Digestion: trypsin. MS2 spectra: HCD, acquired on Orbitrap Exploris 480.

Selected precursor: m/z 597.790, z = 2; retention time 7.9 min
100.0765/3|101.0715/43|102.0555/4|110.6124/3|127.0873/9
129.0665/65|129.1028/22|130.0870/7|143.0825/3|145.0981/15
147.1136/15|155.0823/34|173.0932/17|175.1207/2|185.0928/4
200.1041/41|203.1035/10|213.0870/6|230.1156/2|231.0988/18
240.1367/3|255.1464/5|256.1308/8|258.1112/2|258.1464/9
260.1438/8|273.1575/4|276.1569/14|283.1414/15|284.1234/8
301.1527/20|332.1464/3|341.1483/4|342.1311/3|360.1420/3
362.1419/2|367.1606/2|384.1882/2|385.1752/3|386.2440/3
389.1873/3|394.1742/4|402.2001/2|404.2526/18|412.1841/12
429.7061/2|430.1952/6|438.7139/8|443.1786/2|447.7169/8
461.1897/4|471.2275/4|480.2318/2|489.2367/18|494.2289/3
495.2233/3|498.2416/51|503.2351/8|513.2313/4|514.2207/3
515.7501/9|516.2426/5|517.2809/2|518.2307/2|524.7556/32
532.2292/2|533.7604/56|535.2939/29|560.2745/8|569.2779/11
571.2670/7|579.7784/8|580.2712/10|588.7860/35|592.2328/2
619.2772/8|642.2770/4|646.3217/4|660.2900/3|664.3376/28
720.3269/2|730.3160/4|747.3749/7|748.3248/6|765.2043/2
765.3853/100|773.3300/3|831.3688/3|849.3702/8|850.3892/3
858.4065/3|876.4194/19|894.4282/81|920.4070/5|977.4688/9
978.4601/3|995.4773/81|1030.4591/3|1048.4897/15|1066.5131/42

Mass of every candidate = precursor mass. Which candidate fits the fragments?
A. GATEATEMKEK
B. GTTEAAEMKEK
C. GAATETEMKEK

The answer is C, GAATETEMKEK. Matched b and y ions by option: 13 for A, 7 for B and 18 for C.

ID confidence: near certain
Peak assignments:
y1: 147.1136
y2: 276.1569
y3: 404.2526
y4: 535.2939
y5: 664.3376
y6: 765.3853
y7: 894.4282
y7(2+): 447.7169
y8: 995.4773
y8(2+): 498.2416
y9: 1066.5131
y9(2+): 533.7604
y10(2+): 569.2779
b2: 129.0665
b3: 200.1041
b4: 301.1527
b5: 430.1952
b7: 660.2900
y1-H2O: 129.1028
y1-NH3: 130.0870
y2-H2O: 258.1464
y3-H2O: 386.2440
y4-H2O: 517.2809
y5-H2O: 646.3217
y6-H2O: 747.3749
y7-H2O: 876.4194
y7-H2O(2+): 438.7139
y8-H2O: 977.4688
y8-H2O(2+): 489.2367
y9-H2O(2+): 524.7556
y10-H2O(2+): 560.2745
b4-H2O: 283.1414
b5-H2O: 412.1841
b6-H2O: 513.2313
b7-H2O: 642.2770
b10-H2O: 1030.4591
a2: 101.0715
a4: 273.1575
a5: 402.2001
precursor-H2O(2+): 588.7860
internal AA: 143.0825
internal AT-CO: 145.0981
internal AT-H2O: 155.0823
internal AT: 173.0932
internal TE-CO: 203.1035
internal TE-H2O: 213.0870
internal TE: 231.0988
internal MK: 260.1438
internal TET: 332.1464
internal ETE-H2O: 342.1311
internal ETE: 360.1420
internal TEM: 362.1419
internal EMK: 389.1873
internal TETE: 461.1897
internal EMKE: 518.2307
E immonium: 102.0555